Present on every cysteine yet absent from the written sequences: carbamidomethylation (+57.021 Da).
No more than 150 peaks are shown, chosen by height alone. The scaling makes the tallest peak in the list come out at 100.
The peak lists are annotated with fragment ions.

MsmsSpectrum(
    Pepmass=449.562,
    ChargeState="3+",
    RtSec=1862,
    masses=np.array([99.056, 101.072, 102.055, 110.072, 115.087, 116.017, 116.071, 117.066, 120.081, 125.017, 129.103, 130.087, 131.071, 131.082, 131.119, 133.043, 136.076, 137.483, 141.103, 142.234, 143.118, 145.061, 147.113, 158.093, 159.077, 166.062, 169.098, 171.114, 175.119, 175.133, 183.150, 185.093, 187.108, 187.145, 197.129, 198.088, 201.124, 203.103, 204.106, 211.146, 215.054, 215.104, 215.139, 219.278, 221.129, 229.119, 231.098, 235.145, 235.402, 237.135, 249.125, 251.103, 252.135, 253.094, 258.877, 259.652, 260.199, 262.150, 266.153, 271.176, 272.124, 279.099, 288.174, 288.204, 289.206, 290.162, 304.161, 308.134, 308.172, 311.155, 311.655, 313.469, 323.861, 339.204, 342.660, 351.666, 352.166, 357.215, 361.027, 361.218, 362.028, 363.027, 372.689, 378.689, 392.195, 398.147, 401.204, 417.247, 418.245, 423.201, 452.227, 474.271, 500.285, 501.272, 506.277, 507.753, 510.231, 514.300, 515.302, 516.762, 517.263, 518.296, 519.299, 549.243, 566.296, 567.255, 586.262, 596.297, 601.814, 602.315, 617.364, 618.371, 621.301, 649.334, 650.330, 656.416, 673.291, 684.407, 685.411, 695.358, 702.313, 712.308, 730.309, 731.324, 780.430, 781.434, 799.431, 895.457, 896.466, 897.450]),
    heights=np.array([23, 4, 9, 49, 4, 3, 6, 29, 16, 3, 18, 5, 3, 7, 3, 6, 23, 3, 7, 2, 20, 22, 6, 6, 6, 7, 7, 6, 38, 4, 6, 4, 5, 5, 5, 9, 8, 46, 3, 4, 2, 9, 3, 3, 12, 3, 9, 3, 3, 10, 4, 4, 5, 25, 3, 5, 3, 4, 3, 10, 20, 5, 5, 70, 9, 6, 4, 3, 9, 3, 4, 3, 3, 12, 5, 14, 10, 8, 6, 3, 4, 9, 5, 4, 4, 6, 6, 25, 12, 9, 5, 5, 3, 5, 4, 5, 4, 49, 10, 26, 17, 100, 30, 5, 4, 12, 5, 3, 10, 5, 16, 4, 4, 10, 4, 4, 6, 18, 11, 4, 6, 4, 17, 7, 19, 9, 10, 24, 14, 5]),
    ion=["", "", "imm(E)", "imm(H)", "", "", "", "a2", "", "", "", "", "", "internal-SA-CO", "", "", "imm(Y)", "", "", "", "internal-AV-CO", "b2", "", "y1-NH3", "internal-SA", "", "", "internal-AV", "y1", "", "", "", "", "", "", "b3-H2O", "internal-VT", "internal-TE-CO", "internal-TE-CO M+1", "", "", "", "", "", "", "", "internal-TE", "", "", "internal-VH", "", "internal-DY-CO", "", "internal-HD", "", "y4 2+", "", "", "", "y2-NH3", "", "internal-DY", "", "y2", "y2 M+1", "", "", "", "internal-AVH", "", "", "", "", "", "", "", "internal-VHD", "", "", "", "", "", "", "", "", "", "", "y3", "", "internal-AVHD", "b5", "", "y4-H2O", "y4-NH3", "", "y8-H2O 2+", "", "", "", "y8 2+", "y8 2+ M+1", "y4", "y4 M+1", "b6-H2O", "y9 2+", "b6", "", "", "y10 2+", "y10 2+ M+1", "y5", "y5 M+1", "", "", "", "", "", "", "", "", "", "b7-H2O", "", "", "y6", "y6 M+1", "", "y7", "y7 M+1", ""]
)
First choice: GSAVHDYVTEIR [almost certain]
Elemental formula: C58H91N17O20
Calculated monoisotopic mass: 1345.6626 Da
Bond coverage: 10 of 11
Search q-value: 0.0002
Observed mass: 1345.664 Da
Order not shown by the fragments: G1-S2

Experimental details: Sample conditions: organism: Arabidopsis thaliana; strain: Columbia; material: submerged culture medium; genotype: wild type; medium: B5 liquid medium with 1% sucrose; extract: Lys-C/trypsin digest. Peptides were produced with trypsin as the protease. How were the spectra acquired? On Q Exactive, using HCD.